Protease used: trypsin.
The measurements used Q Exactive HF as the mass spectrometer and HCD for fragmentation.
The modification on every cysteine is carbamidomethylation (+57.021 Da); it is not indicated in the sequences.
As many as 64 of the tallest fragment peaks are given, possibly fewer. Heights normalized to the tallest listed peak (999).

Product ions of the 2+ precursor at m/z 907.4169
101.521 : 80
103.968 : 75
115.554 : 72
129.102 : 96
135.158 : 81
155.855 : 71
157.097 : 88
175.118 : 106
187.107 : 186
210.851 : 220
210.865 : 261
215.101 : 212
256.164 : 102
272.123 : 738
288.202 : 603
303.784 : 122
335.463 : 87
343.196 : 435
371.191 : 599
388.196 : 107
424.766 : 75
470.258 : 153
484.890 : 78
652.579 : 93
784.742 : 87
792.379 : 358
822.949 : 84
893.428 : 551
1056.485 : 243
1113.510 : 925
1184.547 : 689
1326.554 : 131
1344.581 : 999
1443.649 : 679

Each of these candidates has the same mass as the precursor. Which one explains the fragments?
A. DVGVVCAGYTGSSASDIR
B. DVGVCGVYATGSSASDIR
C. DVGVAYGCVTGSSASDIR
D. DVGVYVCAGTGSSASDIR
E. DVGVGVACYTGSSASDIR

A, namely DVGVVCAGYTGSSASDIR. Per candidate, the matched b and y ions number 13 for A, 8 for B, 8 for C, 8 for D and 9 for E.

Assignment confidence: 99%
Interpreted peaks: internal-VG-CO at 129.102; internal-VG at 157.097; y1+ at 175.118; a2+ at 187.107; b2+ at 215.101; internal-VGV at 256.164; b3+ at 272.123; y2+ at 288.202; a4+ at 343.196; b4+ at 371.191; b5+ at 470.258; y8+ at 792.379; y9+ at 893.428; y10+ at 1056.485; y11+ at 1113.510; y12+ at 1184.547; y13+ at 1344.581; y14+ at 1443.649